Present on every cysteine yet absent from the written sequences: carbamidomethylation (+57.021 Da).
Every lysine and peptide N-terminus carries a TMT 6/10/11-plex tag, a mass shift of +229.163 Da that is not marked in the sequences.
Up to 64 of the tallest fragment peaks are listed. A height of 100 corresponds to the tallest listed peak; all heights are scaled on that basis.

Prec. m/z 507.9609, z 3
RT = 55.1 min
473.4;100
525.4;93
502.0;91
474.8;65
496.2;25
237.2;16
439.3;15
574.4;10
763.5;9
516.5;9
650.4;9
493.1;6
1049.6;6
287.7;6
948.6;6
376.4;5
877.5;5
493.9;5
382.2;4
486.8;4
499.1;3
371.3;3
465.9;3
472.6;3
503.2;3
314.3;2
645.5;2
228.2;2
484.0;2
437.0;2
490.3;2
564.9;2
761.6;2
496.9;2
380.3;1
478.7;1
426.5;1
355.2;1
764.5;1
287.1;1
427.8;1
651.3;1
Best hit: QYEINATPK - 99%
Mods: only the fixed ones
Share of listed intensity explained: 70%
Bond coverage: 6 of 8
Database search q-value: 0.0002
Protein's organism: Homo sapiens
Marked peaks:
473.4;100 y2
525.4;93 b7++
502.0;91 ?
474.8;65 b6++
496.2;25 ?
237.2;16 y2++
439.3;15 b5++
574.4;10 y3
763.5;9 b4
516.5;9 b7-H2O++
650.4;9 b3
493.1;6 ?
1049.6;6 b7
287.7;6 y3++
948.6;6 b6
376.4;5 y1
877.5;5 b5
493.9;5 ?
382.2;4 b4++
486.8;4 ?
499.1;3 ?
371.3;3 y5-H2O++
465.9;3 b6-H2O++
472.6;3 ?
503.2;3 ?
314.3;2 y4-H2O++
645.5;2 y4
228.2;2 ?
484.0;2 ?
437.0;2 ?
490.3;2 ?
564.9;2 ?
761.6;2 ?
496.9;2 ?
380.3;1 ?
478.7;1 ?
426.5;1 ?
355.2;1 ?
764.5;1 b4 isotope
287.1;1 ?
427.8;1 ?
651.3;1 b3 isotope

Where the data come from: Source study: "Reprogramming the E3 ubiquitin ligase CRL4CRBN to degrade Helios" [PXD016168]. Source species: Homo sapiens. Conditions of this sample: run type: fraction series; strain: Jurkat; material: cells; health: T-cell acute lymphoblastic leukemia cell line; time: 4 hours; tmt channels: vehicle (DMSO) x3, ALV1 1 µM, ALV2 1 µM; fraction: 18. Digested with trypsin. Spectra were recorded on Orbitrap Fusion Lumos using CID fragmentation. Fragments were measured at unit resolution, so match them within 0.5 m/z.